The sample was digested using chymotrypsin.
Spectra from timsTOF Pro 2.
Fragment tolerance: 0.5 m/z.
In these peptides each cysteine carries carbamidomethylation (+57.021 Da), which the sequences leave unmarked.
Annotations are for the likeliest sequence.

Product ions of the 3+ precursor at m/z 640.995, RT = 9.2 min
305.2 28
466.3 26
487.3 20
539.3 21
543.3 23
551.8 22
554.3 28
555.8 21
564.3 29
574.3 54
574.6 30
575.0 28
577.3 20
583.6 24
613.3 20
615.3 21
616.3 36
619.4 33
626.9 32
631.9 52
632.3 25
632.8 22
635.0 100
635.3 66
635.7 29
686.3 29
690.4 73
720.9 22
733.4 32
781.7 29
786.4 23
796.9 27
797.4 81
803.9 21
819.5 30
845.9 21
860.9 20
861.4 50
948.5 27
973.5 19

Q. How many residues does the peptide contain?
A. Peptide length = 17 residues.

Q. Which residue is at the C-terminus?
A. The residue is lysine (K).

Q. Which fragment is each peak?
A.
305.2 y3
487.3 b8++
539.3 y10++
551.8 b9++
574.3 y15+++
616.3 b10++
619.4 y6
635.0 precursor-H2O+++
686.3 b12-H2O++
690.4 y7
796.9 y14++
819.5 y8
860.9 y15++
948.5 y9
973.5 b8

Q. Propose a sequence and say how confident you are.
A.
- SLKKEEEEEEASKVASK (99%)

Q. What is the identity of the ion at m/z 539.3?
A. Assignment for m/z 539.3: y10++, i.e. the last 10 residues (EEEASKVASK), charge 2+.